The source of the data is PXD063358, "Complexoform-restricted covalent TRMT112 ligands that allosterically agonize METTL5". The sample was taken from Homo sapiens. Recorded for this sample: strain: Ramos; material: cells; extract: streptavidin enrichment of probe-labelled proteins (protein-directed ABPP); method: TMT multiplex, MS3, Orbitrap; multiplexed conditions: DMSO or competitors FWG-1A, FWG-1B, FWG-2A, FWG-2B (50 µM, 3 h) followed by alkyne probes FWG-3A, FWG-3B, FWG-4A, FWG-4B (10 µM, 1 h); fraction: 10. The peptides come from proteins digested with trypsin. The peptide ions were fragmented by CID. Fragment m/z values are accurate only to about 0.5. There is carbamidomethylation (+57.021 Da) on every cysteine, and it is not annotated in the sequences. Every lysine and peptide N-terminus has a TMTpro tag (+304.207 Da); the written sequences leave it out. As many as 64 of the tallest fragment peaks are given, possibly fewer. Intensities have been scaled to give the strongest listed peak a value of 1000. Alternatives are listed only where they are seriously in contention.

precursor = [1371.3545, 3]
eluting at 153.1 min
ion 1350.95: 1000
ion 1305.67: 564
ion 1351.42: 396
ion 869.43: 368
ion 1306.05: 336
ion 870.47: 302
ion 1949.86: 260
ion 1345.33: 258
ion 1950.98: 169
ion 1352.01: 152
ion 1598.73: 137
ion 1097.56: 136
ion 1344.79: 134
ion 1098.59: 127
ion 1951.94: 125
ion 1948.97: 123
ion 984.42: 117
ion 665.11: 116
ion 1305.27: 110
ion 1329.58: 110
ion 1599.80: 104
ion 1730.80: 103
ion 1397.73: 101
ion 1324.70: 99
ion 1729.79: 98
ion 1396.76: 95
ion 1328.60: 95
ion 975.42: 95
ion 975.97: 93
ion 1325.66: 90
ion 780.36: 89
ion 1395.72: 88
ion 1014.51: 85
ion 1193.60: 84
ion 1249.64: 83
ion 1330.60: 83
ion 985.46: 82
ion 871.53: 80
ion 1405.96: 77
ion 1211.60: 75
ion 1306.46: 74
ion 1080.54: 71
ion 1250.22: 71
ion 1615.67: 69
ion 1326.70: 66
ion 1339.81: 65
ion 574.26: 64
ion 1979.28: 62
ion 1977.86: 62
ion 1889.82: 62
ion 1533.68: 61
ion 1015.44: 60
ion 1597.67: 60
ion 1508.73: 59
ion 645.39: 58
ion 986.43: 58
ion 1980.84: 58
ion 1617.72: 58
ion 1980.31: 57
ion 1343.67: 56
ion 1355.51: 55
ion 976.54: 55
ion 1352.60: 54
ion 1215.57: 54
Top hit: EM[+15.9949]AQYASNITSVLCQFPSQQIANILDSHAATLNR [fairly confident]
Modified residues: oxidation on M2
Chemical formula: C170[13C]7H284N48[15N]2O58S2
Mass error: -0.3 ppm
Share of listed intensity explained: 29%
Bond coverage: 14 of 33
Taxon: Homo sapiens
Precursor neutral mass: 4111.042 Da
Assignments: y5 574.26 | y6 645.39 | b4 780.36 | y8 869.43 | y18++ 975.42 | y9 984.42 | y9 isotope 985.46 | b6 1014.51 | b6 isotope 1015.44 | y10-NH3 1080.54 | y10 1097.56 | y11-NH3 1193.60 | b8 1215.57 | y12 1324.70 | y12 isotope 1325.66 | b9 1328.60 | y13 1395.72 | y13 isotope 1396.76 | y14 1508.73 | b12-H2O 1597.67 | b12-NH3 1598.73 | b12-NH3 isotope 1599.80 | b12 1615.67 | y18 1948.97